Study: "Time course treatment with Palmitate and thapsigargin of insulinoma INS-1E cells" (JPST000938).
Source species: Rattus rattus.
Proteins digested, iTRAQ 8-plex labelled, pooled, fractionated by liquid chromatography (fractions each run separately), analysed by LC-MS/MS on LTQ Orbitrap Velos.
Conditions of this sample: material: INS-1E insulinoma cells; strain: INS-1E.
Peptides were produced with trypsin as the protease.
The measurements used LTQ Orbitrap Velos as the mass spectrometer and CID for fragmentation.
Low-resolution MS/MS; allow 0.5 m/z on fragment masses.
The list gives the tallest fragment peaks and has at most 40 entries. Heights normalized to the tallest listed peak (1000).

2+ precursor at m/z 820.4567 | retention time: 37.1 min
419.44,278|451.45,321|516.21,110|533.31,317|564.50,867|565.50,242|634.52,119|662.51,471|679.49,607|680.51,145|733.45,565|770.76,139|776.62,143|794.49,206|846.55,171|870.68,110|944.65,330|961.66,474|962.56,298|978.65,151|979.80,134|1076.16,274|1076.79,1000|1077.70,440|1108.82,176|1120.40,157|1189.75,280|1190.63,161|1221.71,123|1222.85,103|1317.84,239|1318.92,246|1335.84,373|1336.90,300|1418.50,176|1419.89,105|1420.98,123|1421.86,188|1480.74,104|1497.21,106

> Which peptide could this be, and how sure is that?
1. (+304.21)-NNEALDDLK(+304.21) [almost certain]

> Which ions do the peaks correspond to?
b7 (1076.79); y2 (564.50); y3 (679.49); b4 (733.45); b6 (961.66); b3 (662.51); b7 isotope (1077.70); b6-NH3 (944.65); y1 (451.45); b2 (533.31); b6 isotope (962.56); b8 (1189.75); b1 (419.44); y2 isotope (565.50); y4 (794.49); b5 (846.55); b8 isotope (1190.63); y6 (978.65); y3 isotope (680.51); y4-H2O (776.62); y8 (1221.71); a3 (634.52); b2-NH3 (516.21); y8 isotope (1222.85)

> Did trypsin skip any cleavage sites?
Count: 0.

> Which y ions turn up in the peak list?
y1, y2, y3, y4, y6 and y8.